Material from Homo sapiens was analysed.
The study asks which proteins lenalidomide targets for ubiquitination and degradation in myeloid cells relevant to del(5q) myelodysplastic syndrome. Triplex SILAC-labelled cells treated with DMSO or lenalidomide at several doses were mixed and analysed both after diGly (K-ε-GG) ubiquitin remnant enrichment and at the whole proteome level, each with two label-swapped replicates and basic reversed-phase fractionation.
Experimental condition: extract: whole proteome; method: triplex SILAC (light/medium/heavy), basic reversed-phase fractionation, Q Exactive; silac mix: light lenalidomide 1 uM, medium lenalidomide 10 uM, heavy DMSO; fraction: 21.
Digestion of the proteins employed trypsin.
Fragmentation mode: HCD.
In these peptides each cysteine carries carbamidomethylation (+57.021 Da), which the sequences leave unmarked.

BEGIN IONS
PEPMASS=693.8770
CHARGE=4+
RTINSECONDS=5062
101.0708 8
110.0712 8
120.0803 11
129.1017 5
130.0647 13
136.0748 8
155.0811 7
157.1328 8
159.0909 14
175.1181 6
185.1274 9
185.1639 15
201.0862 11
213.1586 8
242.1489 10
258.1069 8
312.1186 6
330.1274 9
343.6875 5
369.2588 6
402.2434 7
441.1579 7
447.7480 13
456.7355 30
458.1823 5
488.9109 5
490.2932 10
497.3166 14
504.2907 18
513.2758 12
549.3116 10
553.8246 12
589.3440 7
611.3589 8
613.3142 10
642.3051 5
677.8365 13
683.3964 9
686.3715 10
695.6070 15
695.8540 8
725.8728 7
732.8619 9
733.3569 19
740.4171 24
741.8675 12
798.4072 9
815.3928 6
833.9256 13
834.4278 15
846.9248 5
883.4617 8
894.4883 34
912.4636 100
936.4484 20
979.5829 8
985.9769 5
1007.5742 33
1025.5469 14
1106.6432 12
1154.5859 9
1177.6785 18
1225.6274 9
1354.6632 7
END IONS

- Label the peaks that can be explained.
  y1 = 175.1181, y4 = 402.2434, y5 = 549.3116, y6 = 686.3715, y6(2+) = 343.6875, y8 = 912.4636, y8(2+) = 456.7355, y9 = 1025.5469, y9(2+) = 513.2758, y10 = 1154.5859, y11 = 1225.6274, y11(2+) = 613.3142, y12 = 1354.6632, y12(2+) = 677.8365, y13(2+) = 741.8675, y14(2+) = 798.4072, y15(2+) = 833.9256, y16(2+) = 883.4617, b3 = 369.2588, b4 = 497.3166, b5 = 683.3964, b6 = 740.4171, b8 = 894.4883, b8(2+) = 447.7480, b9 = 1007.5742, b9(2+) = 504.2907, b10 = 1106.6432, b10(2+) = 553.8246, b11 = 1177.6785, b11(2+) = 589.3440, y13-18(2+) = 732.8619, y13-17(2+) = 733.3569, a9 = 979.5829, internal GP = 155.0811, internal AL-28 = 157.1328, internal AL = 185.1274, internal LV-28 = 185.1639, internal EA = 201.0862, internal LV = 213.1586, internal LQ = 242.1489, internal QE = 258.1069, internal EAE-18 = 312.1186, internal EAE = 330.1274, internal QEAE = 458.1823, Imm-Q = 101.0708, Imm-H = 110.0712, Imm-F = 120.0803, Imm-W = 159.0909, y15(2+) M+1 = 834.4278

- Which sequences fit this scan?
  RLVQWGPGLVALQEAEIPEHFGAVR
Estimated probability: 0.99
Alternatives: none in contention